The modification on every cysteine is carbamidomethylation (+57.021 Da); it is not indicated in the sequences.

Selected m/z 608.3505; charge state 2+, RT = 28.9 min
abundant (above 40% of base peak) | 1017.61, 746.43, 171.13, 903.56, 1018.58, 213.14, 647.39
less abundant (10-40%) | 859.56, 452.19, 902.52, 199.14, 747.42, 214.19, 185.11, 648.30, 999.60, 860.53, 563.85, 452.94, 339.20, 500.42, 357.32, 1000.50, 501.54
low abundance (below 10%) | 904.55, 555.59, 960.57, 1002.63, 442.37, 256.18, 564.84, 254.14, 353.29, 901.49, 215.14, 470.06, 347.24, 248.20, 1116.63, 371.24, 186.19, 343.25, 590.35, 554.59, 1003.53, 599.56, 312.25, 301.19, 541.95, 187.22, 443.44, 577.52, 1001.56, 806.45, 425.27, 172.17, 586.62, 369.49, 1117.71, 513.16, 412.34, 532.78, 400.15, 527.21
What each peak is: 248.20 y_2 +TK; 347.24 y_3 +V; 590.35 y_5 +NE; 647.39 y_6 +G; 746.43 y_7 +V; 859.56 y_8 +I; 960.57 y_9 +T; 1017.61 y_10 +G; 1116.63 y_11 +V; 199.14 b_2 +VV; 256.18 b_3 +G; 357.32 b_4 +T; 999.60 y_10-H2O; 500.42 y_10-H2O²⁺; 339.20 b_4-H2O; 171.13 a_2; 442.37 a_5; 599.56 parent-H2O²⁺; 648.30 y_6 iso1; 747.42 y_7 iso1; 860.53 y_8 iso1; 1000.50 y_10-H2O iso1; 1018.58 y_10 iso1; 1117.71 y_11 iso1
Proposed peptide: VVGTIVGNEVTK
Match confidence: secure, 99%
Modifications: none
Molecular formula: C53H94N14O18
Mass error: -0.5 ppm
Backbone bonds with an ion: 9 of 11
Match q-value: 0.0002
Stretches of unproven order: N8-E9, T11-K12

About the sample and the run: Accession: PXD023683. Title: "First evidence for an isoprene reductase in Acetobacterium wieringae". Sample details: organism: enrichment culture (Acetobacterium wieringae and Comamonas sp.); material: cells; medium: H2/bicarbonate minimal medium; treatment: isoprene; time: 10 days. The digest was prepared with trypsin. Peptides were fragmented with HCD and the spectra were recorded on Orbitrap Fusion Lumos. The fragment scans are low resolution (about ±0.5 m/z).